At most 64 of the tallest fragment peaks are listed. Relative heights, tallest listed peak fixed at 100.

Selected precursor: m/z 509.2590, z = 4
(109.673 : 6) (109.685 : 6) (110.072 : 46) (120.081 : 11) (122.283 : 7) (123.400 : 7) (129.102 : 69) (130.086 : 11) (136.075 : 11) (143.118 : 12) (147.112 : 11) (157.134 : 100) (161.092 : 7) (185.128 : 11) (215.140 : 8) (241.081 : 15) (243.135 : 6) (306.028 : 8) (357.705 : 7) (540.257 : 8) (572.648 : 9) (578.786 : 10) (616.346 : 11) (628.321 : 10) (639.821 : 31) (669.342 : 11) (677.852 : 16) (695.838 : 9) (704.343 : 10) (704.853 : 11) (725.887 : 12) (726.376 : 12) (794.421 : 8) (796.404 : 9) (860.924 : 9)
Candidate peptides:
#1 ALEEALEAKEEFERQNK: good, 90%
Modified residues: none
Error: +0.2 ppm
Matched intensity: 51%
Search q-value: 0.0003
From protein: Myosin-10 (MYH10, P35580)
Protein's organism: Homo sapiens
Stretches of unproven order: A1-L2, A5-L6, A8-K9, E10-N16
Interpreted peaks:
120.081 → Imm-F
129.102 → y1-H2O
130.086 → y1-NH3
147.112 → y1
157.134 → a2
185.128 → b2
540.257 → y8++
639.821 → y10++
704.343 → y11++
796.404 → y13++
860.924 → y14++

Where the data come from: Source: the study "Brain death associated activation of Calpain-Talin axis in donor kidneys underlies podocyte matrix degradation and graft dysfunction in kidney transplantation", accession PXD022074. The sample is from Homo sapiens. Peptides were produced with trypsin as the protease. The spectra were recorded on Q Exactive HF.